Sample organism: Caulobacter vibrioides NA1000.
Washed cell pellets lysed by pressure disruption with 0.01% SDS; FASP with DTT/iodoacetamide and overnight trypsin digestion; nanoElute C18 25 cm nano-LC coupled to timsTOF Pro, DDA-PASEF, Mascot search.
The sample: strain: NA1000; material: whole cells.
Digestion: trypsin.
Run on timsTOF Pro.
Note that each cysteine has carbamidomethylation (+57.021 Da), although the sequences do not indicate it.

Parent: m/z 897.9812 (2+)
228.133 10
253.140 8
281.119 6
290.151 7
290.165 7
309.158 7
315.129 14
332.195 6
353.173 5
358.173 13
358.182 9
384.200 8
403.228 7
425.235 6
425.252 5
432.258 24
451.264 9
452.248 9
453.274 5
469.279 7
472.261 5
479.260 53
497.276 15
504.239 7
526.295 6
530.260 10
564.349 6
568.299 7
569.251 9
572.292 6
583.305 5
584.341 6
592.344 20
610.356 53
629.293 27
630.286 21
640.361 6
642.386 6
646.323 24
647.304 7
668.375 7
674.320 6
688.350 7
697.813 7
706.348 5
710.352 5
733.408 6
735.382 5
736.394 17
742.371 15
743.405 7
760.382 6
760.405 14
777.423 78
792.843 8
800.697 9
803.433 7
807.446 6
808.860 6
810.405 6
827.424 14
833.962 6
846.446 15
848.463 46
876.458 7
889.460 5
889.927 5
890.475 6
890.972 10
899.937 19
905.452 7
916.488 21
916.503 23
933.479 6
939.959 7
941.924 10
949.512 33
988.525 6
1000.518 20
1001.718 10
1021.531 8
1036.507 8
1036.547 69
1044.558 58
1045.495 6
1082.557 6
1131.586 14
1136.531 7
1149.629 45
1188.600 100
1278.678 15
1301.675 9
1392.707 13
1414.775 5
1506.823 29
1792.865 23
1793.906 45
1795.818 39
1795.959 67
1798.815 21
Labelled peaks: y4 (432.258); y7 (777.423); y8 (848.463); y9 (949.512); y10 (1036.547); y11 (1149.629); y12 (1278.678); y13 (1392.707); b3 (290.151); b4 (403.228); b6 (646.323); b8 (846.446); y7-NH3 (760.405); y13-NH3++ (688.350); b6-NH3 (629.293); b7-NH3 (742.371); b10-H2O (1000.518); p-NH3++ (889.460); AFL internal (332.195)
Candidates:
#1 AAFLNELSTAPFTSAVR (0.90)
PTMs: none
Elemental formula: C81H127N21O25
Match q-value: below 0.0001
Protein's organism: Caulobacter vibrioides
Observed mass: 1793.948 Da
Order not fixed by the main ion series: A1-F3, P11-T13, S14-R17